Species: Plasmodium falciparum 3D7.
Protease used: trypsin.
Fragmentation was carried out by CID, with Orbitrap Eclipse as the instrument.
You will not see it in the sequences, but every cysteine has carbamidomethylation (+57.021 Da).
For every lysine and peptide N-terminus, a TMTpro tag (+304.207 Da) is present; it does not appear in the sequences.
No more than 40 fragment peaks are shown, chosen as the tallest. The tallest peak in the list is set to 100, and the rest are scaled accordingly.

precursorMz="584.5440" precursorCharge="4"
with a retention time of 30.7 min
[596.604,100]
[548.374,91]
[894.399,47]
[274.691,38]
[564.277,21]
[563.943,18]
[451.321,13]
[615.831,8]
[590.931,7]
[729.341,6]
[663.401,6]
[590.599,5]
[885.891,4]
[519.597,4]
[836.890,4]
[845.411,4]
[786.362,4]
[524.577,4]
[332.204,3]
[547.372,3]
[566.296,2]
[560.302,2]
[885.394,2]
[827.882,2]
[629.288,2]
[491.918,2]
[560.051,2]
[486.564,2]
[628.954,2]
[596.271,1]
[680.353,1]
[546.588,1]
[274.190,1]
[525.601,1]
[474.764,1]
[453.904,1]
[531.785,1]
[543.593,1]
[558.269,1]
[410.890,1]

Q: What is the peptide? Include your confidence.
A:
#1 RDRSENS[Phospho]VENTDPK - 0.98

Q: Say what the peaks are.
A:
* 274.691 = y2++
* 332.204 = y3++
* 451.321 = y1
* 474.764 = b5++
* 486.564 = b9+++
* 524.577 = b10+++
* 531.785 = b6++
* 548.374 = y2
* 560.051 = precursor-H3PO4++++
* 560.302 = precursor-H3PO4++++ isotope
* 566.296 = b7-H3PO4++
* 596.604 = b12+++
* 615.831 = b8-H3PO4++
* 628.954 = b13+++
* 629.288 = b13+++ isotope
* 663.401 = y3
* 680.353 = b9-H3PO4++
* 729.341 = b9++
* 786.362 = b10++
* 827.882 = b11-H2O++
* 836.890 = b11++
* 845.411 = b12-H3PO4++
* 885.394 = b12-H2O++
* 885.891 = b12-NH3++
* 894.399 = b12++